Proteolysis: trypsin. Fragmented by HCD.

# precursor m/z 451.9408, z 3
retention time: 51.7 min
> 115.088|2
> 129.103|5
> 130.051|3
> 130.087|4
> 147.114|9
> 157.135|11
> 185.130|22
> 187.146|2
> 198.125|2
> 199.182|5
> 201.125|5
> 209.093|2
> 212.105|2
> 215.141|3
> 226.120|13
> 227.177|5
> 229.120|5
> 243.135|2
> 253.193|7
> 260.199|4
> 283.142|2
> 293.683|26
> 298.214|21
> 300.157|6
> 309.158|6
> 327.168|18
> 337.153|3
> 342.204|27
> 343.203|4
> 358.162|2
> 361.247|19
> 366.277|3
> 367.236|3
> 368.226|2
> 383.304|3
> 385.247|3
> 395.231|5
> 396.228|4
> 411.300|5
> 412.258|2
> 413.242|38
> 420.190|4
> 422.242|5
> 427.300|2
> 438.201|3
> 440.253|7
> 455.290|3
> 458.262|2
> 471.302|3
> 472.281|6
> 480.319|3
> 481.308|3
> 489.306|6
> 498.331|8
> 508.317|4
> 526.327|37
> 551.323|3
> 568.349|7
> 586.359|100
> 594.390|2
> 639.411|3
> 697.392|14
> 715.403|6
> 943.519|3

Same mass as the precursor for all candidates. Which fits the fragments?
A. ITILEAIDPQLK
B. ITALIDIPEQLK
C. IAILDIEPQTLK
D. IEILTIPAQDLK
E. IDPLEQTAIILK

IAILDIEPQTLK (C).

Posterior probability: 0.99
Annotated peaks:
129.10 y1-H2O
130.09 y1-NH3
147.11 y1
157.14 a2
185.13 b2
187.15 int TL-CO
198.13 int PQ-CO
199.18 int IL-CO
201.13 int LD-CO
215.14 int TL
226.12 int PQ
227.18 int IL
229.12 int LD
243.14 int IE
260.20 y2
293.68 y5++
298.21 b3
309.16 int PQT-H2O
327.17 int PQT
342.20 int ILD
358.16 int DIE
361.25 y3
383.30 a4
411.30 b4
413.24 int AILD
440.25 int PQTL
455.29 int ILDI
472.28 y4-NH3
489.31 y4
498.33 a5
508.32 b5-H2O
526.33 b5
568.35 y5-H2O
586.36 y5
639.41 b6
697.39 y6-H2O
715.40 y6
943.52 y8